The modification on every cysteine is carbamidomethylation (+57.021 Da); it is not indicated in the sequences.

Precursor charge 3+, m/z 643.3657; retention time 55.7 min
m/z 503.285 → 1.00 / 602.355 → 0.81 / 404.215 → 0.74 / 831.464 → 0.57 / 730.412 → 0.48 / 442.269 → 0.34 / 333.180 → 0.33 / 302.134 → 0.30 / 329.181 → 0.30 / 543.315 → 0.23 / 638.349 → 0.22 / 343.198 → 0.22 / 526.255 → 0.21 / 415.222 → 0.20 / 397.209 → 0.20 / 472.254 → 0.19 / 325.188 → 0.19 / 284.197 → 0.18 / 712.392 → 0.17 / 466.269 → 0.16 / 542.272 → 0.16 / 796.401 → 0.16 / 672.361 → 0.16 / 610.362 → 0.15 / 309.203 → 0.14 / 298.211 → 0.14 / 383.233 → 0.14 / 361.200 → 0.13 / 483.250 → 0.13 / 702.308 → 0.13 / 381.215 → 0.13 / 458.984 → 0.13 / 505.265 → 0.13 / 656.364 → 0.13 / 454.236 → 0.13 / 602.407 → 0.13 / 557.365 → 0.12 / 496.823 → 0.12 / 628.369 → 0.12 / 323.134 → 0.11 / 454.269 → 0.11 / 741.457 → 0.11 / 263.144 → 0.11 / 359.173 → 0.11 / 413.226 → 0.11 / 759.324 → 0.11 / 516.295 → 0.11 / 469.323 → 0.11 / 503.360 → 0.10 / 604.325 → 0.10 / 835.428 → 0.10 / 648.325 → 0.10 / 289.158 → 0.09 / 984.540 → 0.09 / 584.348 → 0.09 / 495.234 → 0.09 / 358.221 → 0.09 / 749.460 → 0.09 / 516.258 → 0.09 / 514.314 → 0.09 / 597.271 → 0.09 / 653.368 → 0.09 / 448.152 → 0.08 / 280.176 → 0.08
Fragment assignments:
333.180: y3
404.215: y4
503.285: y5
602.355: y6
730.412: y7
831.464: y8
343.198: b3
656.364: b6
984.540: b9
584.348: y6-18
712.392: y7-18
325.188: b3-18
454.236: b4-18
526.255: b5-17
638.349: b6-18
628.369: a6
302.134: TEA internal
329.181: KEA internal
415.222: TEAL internal
442.269: EALK internal
Sequence: LQTEALKEAITQVVADAK [0.99]
PTMs: none; Elemental formula: C84H146N22O29; Explained intensity: 55%; Backbone bonds with an ion: 9 of 17; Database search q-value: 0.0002; Neutral mass: 1927.075 Da; Residues whose order the peaks leave open: L1-T3, E4-L6, K7-A9, D16-K18

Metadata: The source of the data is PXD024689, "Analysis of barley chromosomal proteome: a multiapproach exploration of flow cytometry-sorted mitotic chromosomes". The sample was obtained from Hordeum vulgare. Conditions of this sample: strain: Morex. Proteins were cut into peptides with trypsin. The mass spectrometer was maXis.